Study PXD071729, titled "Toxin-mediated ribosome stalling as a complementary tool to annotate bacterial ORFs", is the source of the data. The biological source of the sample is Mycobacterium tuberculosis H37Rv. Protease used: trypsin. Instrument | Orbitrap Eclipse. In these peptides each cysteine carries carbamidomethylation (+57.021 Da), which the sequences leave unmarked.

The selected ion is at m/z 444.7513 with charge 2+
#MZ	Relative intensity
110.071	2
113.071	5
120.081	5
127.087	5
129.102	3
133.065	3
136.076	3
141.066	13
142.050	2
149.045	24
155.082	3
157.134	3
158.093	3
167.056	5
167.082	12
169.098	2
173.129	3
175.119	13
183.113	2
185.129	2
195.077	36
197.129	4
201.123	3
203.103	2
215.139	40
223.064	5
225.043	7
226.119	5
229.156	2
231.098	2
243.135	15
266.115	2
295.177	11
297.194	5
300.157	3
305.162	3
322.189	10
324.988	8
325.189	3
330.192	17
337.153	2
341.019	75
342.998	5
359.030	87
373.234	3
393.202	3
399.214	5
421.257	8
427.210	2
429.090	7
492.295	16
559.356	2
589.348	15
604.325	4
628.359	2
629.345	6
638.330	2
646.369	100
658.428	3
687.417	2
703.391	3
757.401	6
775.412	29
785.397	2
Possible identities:
  LEGPAVFR - confident, 99%
Mods: none | Elemental formula: C41H65N11O11 | Calculated mass: 887.4865 Da | Error: +1.7 ppm | Share of listed intensity explained: 44% | Backbone bonds with an ion: 7 of 7 | Species: Mycobacterium tuberculosis | Observed mass: 887.488 Da | Order not shown by the fragments: none
Assigned peaks: 120.081 (F immonium) | 127.087 (GP-CO internal) | 155.082 (GP internal) | 158.093 (y1-NH3+) | 169.098 (PA internal) | 175.119 (y1+) | 215.139 (a2+) | 226.119 (GPA internal) | 243.135 (b2+) | 295.177 (y5++) | 300.157 (b3+) | 305.162 (y2-NH3+) | 322.189 (y2+) | 325.189 (GPAV internal) | 421.257 (y3+) | 492.295 (y4+) | 589.348 (y5+) | 629.345 (y6-NH3+) | 646.369 (y6+) | 757.401 (y7-H2O+) | 775.412 (y7+)